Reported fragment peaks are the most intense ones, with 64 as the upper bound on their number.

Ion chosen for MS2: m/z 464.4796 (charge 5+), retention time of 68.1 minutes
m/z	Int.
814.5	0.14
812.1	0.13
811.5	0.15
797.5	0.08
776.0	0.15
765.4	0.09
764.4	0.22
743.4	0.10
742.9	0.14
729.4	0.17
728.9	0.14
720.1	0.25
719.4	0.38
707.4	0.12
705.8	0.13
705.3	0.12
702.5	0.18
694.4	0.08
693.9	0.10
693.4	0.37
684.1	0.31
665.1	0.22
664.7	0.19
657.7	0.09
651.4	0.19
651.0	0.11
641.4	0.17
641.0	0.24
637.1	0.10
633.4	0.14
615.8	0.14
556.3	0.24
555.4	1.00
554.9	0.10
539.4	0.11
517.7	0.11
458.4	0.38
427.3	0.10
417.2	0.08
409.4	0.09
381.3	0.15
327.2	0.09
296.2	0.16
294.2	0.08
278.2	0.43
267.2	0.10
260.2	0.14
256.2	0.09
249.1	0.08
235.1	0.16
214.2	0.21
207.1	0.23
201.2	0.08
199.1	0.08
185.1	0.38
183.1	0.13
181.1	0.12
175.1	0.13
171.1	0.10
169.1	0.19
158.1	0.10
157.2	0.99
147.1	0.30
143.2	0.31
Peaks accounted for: {"y1 +K": 147.1, "y2 +I": 260.2, "y4 +PT": 458.4, "y5 +P": 555.4, "y5++": 278.2, "b2 +AA": 143.2, "b3 +A": 214.2, "b4 +I": 327.2, "b7 +APR": 651.4, "b15++": 728.9, "b16++ +A": 764.4, "b7-H2O": 633.4, "y5 iso1": 556.3}
Candidate: AAAIAPRPTAGLLRPAVHPPTIK
Est. probability: 0.99
Alternative assignments: none in contention
Modifications: none; Mass error: -5.6 ppm; Explained intensity: 31%; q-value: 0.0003; Residues the ladder does not order: A5-R7, P8-P15, V17-H18, P20-T21

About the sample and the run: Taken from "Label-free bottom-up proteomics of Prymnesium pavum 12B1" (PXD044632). Sample species: Prymnesium parvum. Experimental condition: strain: 12B1; material: lyophilized cell pellet; extract: tryptic peptides (urea/SDS lysate). Digestion protease: trypsin. The measurements used Orbitrap Fusion as the mass spectrometer and HCD for fragmentation. Fragment masses are of low resolution, good to about 0.5 m/z.